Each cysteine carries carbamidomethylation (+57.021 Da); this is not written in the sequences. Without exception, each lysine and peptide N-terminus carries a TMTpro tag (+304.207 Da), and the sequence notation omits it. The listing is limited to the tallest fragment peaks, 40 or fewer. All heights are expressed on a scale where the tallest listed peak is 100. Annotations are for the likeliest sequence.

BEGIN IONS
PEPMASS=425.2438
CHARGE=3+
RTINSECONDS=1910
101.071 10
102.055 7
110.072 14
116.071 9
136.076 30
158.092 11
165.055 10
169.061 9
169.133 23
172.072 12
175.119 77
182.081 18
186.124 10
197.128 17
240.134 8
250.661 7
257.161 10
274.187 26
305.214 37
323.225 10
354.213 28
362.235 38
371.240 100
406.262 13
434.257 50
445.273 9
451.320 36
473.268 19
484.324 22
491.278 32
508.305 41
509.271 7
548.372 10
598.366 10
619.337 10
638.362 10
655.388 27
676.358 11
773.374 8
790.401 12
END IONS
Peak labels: 175.119 (y1 +R); 274.187 (y2 +V); 371.240 (y3 +P); 186.124 (y3^2+); 484.324 (y4 +L); 598.366 (y5 +N); 655.388 (y6 +G); 434.257 (b1 +E); 491.278 (b2 +G); 619.337 (b3 +Q); 676.358 (b4 +G); 790.401 (b5 +N); 158.092 (y1-17); 257.161 (y2-17); 354.213 (y3-17); 638.362 (y6-17); 473.268 (b2-18); 773.374 (b5-17); 406.262 (a1); 169.133 (int. PV-28); 172.072 (int. GN); 197.128 (int. PV); 101.071 (imm Q); 102.055 (imm E); 305.214 (intact tag)
ID: EGQGNLPVR
ID confidence: almost certain
Mods: only the fixed ones
Elemental formula: C48[13C]7H93N15[15N]2O17
Calculated mass: 1272.7111 Da
Explained intensity: 70%
Bond coverage: 8 of 8
Stretches of unproven order: none

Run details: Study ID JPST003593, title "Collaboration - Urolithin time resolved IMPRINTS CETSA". The sample comes from Homo sapiens. Conditions of this sample: strain: HEK293; material: cells; fraction: 2. The protease here was trypsin. Peptides were fragmented with HCD and the spectra were recorded on Q Exactive.